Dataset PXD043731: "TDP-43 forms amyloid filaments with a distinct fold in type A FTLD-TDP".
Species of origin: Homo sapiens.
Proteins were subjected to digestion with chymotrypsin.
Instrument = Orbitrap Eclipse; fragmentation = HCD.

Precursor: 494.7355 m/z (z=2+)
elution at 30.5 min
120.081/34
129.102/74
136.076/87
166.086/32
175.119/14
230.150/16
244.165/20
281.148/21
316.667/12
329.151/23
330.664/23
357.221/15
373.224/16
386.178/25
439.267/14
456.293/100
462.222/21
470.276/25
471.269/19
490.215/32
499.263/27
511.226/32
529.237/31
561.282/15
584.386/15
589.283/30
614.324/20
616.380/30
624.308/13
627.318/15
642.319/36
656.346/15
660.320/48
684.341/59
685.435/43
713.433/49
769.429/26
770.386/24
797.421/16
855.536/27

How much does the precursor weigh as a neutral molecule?
987.456 Da; that is (m/z − 1.00728) times 2.

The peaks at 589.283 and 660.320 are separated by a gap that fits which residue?
The gap amounts to 71.037; the matching residue is alanine (A) at residue mass 71.037.

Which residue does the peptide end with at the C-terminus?
F = phenylalanine.

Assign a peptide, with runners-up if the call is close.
{"GASHHVAYF": "firm, 98%"}

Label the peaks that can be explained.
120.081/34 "imm(F)"
129.102/74 "?"
136.076/87 "imm(Y)"
166.086/32 "y1"
175.119/14 "?"
230.150/16 "?"
244.165/20 "?"
281.148/21 "?"
316.667/12 "?"
329.151/23 "y2"
330.664/23 "b7++"
357.221/15 "?"
373.224/16 "?"
386.178/25 "?"
439.267/14 "?"
456.293/100 "?"
462.222/21 "a5"
470.276/25 "?"
471.269/19 "?"
490.215/32 "b5"
499.263/27 "?"
511.226/32 "?"
529.237/31 "?"
561.282/15 "?"
584.386/15 "?"
589.283/30 "b6"
614.324/20 "?"
616.380/30 "?"
624.308/13 "?"
627.318/15 "?"
642.319/36 "?"
656.346/15 "?"
660.320/48 "b7"
684.341/59 "?"
685.435/43 "?"
713.433/49 "?"
769.429/26 "?"
770.386/24 "?"
797.421/16 "?"
855.536/27 "?"

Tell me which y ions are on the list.
y1 and y2.